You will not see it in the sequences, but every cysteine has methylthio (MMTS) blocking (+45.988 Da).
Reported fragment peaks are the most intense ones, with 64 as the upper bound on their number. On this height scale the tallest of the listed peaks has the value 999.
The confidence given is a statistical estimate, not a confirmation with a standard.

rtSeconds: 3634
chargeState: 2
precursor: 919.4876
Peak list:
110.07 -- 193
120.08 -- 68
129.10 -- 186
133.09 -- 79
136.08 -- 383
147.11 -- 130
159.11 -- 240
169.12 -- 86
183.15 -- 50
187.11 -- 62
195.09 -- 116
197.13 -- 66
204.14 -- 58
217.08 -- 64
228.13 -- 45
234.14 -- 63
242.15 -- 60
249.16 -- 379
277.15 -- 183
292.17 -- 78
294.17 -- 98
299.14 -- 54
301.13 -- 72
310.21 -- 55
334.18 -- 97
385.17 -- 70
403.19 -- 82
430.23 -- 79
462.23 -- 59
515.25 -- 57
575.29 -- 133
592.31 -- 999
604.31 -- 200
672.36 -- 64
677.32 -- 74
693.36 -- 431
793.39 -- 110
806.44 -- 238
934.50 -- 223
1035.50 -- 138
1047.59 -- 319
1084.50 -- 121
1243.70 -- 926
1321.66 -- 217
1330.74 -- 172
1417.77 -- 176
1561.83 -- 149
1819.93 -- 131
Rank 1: LYGSSSPVLQLTPSNFK (50%) or LYGSSSPVIQLTPSNFK (50%)
Leucine and isoleucine cannot be told apart here.
Neutral mass: 1836.961 Da
Peaks accounted for for the leading candidate:
y(1) +K	147.11
y(5)	592.31
y(6) +T	693.36
y(7) +L	806.44
y(8) +Q	934.50
y(9) +L	1047.59
y(11) +PV	1243.70
y(12) +S	1330.74
y(13) +S	1417.77
y(15) +GS	1561.83
b(2) +LY	277.15
b(3) +G	334.18
y(5)-NH3	575.29
a(2)	249.16
internal PV	197.13
internal LQ	242.15
internal PSN	299.14
internal PVL	310.21
imm F	120.08
imm Y	136.08

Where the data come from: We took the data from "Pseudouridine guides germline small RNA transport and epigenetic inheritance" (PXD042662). organism=Arabidopsis thaliana. Experimental condition: extract: anti-GFP immunoprecipitation. Protein digestion was performed with trypsin. Instrument | Orbitrap Exploris 480.